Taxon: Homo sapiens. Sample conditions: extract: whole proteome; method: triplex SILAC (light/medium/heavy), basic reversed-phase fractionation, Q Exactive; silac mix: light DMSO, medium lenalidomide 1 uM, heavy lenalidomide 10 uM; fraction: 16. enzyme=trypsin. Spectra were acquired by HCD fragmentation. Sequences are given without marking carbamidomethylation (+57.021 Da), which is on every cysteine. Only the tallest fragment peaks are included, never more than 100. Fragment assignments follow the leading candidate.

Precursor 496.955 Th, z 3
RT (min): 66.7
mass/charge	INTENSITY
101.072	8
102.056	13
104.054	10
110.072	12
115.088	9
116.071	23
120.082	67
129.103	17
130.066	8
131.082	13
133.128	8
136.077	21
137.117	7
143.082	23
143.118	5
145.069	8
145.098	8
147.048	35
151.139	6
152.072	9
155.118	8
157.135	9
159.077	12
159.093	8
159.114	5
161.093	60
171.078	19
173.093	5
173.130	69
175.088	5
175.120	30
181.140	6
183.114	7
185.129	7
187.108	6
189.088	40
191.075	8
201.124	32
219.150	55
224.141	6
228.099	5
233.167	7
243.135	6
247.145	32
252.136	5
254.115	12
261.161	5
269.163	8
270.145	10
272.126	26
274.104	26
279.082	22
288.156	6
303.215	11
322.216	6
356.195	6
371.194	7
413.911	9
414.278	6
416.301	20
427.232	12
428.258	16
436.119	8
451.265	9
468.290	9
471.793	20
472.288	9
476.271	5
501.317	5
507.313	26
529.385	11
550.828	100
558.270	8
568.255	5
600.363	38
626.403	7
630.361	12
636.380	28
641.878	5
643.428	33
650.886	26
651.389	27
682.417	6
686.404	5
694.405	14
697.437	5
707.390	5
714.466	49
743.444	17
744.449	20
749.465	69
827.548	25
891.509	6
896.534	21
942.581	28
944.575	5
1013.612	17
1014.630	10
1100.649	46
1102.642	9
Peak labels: y(1) (175.120); y(2) (303.215); y(3) (416.301); y(4) (529.385); y(5) (643.428); y(5)²⁺ (322.216); y(6) (714.466); y(7) (827.548); y(7)²⁺ (414.278); y(8) (942.581); y(8)²⁺ (471.793); y(9) (1013.612); y(9)²⁺ (507.313); y(10) (1100.649); y(10)²⁺ (550.828); y(11)²⁺ (600.363); y(12)²⁺ (650.886); y(13)²⁺ (694.405); b(2) (189.088); y(5)-NH3 (626.403); y(6)-NH3 (697.437); y(12)-H2O²⁺ (641.878); b(2)-H2O (171.078); b(3)-H2O (272.126); b(4)-H2O (371.194); a(2) (161.093); internal STV-H2O (270.145); internal SAD (274.104); internal STV (288.156); y(12)²⁺ isotope (651.389)
Ranked matches:
1. TSTVSADLANLLKR (0.99)
Modifications: none; Elemental formula: C63H113N19O22; Theoretical neutral mass: 1487.8308 Da; Backbone bonds with an ion: 13 of 13; Organism: Homo sapiens